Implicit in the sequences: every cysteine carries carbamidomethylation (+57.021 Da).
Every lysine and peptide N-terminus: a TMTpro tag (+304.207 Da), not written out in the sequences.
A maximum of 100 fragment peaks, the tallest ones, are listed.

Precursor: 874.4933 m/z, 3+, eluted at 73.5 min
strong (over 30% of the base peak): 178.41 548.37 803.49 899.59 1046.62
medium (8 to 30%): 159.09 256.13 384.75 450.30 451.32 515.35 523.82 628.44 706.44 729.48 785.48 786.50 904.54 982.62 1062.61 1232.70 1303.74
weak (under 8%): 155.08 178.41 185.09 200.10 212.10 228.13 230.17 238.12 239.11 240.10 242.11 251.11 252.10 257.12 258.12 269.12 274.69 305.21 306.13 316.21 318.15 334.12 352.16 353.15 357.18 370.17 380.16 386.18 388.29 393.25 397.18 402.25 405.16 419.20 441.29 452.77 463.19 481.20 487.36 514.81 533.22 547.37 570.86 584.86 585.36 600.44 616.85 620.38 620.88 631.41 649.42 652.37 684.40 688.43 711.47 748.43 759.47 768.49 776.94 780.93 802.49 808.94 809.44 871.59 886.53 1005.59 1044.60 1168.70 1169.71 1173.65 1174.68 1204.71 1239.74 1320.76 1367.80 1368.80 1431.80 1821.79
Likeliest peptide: PLLTGLM[Oxidation]WAQQGTTPGTPK (very high, 99%)
Modified residues: oxidation on M7
Molecular formula: C106[13C]14H195N25[15N]4O33S
Calculated monoisotopic mass: 2620.4544 Da
Error: +1.4 ppm
Intensity explained: 76%
Bond coverage: 17 of 18
Protein: Mannosyl-oligosaccharide glucosidase (MOGS, Q13724)
Location: 114-132
Observed mass: 2620.458 Da
Residues the ladder does not order: P1-L2
Assignments:
155.08: PG internal
159.09: W immonium
200.10: AQ internal
238.12: TPG-H2O internal
256.13: TPG internal
257.12: QQ internal
258.12: WA internal
274.69: y(2)^2
305.21: cleaved tag
306.13: M[Oxidation]W-CO internal
316.21: y(3)-H2O^2
318.15: GLM[Oxidation] internal
334.12: M[Oxidation]W internal
357.18: GTTP internal
386.18: WAQ internal
393.25: y(5)-H2O^2
402.25: y(5)^2
405.16: M[Oxidation]WA internal
419.20: TGLM[Oxidation] internal
451.32: y(1)
452.77: y(6)^2
487.36: a(2)
515.35: b(2)
533.22: M[Oxidation]WAQ internal
548.37: y(2)
600.44: a(3)
628.44: b(3)
631.41: y(3)-H2O
649.42: y(3)
688.43: y(4)-H2O
706.44: y(4)
711.47: b(4)-H2O
729.48: b(4)
768.49: b(5)-H2O
785.48: y(5)-H2O
786.50: b(5)
803.49: y(5)
871.59: a(6)
886.53: y(6)-H2O
899.59: b(6)
904.54: y(6)
982.62: b(7)-CH4SO
1005.59: y(7)
1044.60: y(8)-H2O
1046.62: b(7)
1062.61: y(8)
1168.70: b(8)-CH4SO
1169.71: b(8)-CH4SO+i
1173.65: y(9)-NH3
1204.71: a(8)
1232.70: b(8)
1239.74: b(9)-CH4SO
1303.74: b(9)
1367.80: b(10)-CH4SO
1368.80: b(10)-CH4SO+i
1431.80: b(10)

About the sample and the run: Sample source (organism): Homo sapiens. Digested with trypsin. Instrument: Orbitrap Fusion Lumos; fragmentation: HCD.